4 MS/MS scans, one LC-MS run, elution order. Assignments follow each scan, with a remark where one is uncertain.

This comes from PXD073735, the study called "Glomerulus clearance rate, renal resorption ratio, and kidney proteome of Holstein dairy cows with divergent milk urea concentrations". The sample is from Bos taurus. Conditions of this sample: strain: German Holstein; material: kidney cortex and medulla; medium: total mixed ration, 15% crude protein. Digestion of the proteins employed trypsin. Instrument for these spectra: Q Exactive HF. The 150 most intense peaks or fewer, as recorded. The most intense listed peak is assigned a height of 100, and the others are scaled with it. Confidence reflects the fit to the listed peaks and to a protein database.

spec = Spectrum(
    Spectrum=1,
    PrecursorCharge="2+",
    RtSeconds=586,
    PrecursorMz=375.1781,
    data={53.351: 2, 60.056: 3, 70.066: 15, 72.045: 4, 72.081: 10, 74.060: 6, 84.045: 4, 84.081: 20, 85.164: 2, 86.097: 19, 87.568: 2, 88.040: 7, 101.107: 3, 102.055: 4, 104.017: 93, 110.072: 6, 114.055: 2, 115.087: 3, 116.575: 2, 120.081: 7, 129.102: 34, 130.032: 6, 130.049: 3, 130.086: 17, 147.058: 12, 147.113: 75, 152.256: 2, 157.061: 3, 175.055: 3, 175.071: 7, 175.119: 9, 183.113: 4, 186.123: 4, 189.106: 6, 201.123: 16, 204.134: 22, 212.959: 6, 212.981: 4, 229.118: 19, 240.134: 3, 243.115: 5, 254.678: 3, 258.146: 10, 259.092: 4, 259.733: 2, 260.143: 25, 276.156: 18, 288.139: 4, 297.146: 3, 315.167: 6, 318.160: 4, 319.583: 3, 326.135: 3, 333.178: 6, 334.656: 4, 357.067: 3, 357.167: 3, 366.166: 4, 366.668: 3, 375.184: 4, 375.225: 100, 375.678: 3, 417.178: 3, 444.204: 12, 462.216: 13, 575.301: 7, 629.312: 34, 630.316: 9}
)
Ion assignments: 147.11 y1 +K; 276.16 y2 +E; 333.18 y3 +G; 229.12 b2 +EV; 417.18 b4 +GM; 129.10 y1-H2O; 130.09 y1-NH3; 315.17 y3-H2O; 102.06 a1; 201.12 a2; 258.15 a3; 288.14 internal VGM; 72.08 immonium V; 84.05 immonium E-H2O; 84.08 immonium K-NH3; 101.11 immonium K
Possible identities: {"EVGMGEK": "50%"}

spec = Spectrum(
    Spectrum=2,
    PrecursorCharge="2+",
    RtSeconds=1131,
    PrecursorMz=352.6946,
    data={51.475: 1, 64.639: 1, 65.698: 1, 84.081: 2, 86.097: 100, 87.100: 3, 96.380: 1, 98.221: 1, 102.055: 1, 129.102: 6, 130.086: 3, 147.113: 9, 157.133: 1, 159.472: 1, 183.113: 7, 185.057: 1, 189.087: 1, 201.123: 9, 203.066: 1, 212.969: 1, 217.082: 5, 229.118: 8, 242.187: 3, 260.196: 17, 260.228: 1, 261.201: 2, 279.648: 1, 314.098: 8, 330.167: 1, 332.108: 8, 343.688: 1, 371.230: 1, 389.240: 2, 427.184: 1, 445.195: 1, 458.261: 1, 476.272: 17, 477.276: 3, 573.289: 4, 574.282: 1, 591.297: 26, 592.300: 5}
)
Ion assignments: -
Possible identities: no reliable match

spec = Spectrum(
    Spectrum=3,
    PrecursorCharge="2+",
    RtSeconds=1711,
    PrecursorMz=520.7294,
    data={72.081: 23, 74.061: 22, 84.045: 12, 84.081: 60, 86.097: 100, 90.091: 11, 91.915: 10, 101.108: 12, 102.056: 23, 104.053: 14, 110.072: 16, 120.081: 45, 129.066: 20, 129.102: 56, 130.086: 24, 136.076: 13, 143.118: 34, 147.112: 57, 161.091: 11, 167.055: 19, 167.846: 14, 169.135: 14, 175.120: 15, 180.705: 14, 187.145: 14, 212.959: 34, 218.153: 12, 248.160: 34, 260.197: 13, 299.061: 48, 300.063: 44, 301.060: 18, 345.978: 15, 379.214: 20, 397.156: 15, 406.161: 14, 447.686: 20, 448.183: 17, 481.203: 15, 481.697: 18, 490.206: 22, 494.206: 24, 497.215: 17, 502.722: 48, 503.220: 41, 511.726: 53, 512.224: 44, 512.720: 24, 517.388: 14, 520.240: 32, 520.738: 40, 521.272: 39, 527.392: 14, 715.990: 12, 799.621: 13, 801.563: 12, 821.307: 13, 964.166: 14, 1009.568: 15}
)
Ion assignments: -
Possible identities: no confident match

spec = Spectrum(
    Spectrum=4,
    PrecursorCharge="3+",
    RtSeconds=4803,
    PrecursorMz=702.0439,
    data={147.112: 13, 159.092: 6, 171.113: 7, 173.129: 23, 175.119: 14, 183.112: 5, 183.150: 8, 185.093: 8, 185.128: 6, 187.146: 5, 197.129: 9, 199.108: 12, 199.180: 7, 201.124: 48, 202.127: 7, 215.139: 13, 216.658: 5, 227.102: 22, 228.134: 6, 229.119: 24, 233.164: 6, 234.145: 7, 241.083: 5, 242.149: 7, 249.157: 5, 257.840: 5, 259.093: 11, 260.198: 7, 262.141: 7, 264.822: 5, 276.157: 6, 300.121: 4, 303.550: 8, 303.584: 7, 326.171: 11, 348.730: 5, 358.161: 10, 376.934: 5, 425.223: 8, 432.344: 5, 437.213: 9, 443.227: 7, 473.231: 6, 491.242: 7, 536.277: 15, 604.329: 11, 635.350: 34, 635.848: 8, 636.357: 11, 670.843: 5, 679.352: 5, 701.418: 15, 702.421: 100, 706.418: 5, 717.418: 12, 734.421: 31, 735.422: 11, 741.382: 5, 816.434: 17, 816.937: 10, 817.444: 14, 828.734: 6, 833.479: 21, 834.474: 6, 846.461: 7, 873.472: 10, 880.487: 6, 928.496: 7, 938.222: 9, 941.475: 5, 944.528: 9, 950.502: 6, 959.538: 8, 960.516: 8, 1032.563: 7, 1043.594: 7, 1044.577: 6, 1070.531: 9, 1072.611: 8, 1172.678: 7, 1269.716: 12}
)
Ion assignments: -
Possible identities: not identified
Part of the spectrum fits: GHEIVVVVPEVNLLLQESK/3 at m/z 701.40, with 147.11 y1; 234.15 y2; 437.21 b4; 491.24 y4; 604.33 y5; 635.35 b6; 717.42 y6; 734.42 b7